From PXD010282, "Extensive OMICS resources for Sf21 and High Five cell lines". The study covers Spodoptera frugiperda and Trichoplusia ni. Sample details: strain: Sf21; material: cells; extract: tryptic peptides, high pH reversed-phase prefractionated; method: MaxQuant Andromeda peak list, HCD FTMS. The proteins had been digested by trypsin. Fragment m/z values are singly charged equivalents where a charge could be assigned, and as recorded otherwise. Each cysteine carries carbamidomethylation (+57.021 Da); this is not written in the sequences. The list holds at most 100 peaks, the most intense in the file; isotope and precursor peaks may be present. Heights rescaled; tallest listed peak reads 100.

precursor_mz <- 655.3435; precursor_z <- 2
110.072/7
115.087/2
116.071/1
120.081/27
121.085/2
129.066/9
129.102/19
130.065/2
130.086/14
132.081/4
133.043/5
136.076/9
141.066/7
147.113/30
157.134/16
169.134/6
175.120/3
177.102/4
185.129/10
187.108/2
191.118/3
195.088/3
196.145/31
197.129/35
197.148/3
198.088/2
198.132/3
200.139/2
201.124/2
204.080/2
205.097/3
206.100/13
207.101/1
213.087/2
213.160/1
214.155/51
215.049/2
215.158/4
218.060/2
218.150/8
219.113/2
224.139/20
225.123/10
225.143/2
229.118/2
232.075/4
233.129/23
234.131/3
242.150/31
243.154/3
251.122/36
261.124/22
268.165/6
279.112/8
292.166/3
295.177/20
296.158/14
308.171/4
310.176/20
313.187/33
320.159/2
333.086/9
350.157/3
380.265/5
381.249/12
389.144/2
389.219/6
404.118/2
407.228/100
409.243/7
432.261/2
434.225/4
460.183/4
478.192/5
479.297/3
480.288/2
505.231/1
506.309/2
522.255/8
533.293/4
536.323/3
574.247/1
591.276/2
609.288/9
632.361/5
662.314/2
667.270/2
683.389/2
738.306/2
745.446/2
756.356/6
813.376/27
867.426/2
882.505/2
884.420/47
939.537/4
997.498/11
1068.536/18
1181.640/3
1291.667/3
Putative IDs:
1. QLAIAGFSDPYK 0.99
Modified residues: none
Molecular formula: C61H92N14O18
Theoretical neutral mass: 1308.6714 Da
Precursor mass error: +0.8 ppm
Intensity explained: 68%
Neutral mass: 1308.672 Da
Order not fixed by the main ion series: Q1-L2
Interpreted peaks:
- y1, 147.113
- y2, 310.176
- y3, 407.228
- y4, 522.255
- y5, 609.288
- y6, 756.356
- y7, 813.376
- y8, 884.420
- y9, 997.498
- y10, 1068.536
- b2, 242.150
- b3, 313.187
- y1-H2O, 129.102
- y1-NH3, 130.086
- y2-H2O, 292.166
- y3-H2O, 389.219
- y4-NH3, 505.231
- y5-H2O, 591.276
- b2-H2O, 224.139
- b2-NH3, 225.123
- b3-H2O, 295.177
- b3-NH3, 296.158
- b4-NH3, 409.243
- b5-H2O, 479.297
- b6-H2O, 536.323
- b7-H2O, 683.389
- a2, 214.155
- int(AG), 129.066
- int(LA-CO), 157.134
- int(GF-CO), 177.102
- int(LA), 185.129
- int(GF), 205.097
- int(DP), 213.087
- int(PY-CO), 233.129
- int(PY), 261.124
- imm F, 120.081
- imm Y, 136.076
- imm F 13C, 121.085
- a2 13C, 215.158
- b2-H2O 13C, 225.143
- int(PY-CO) 13C, 234.131
- b2 13C, 243.154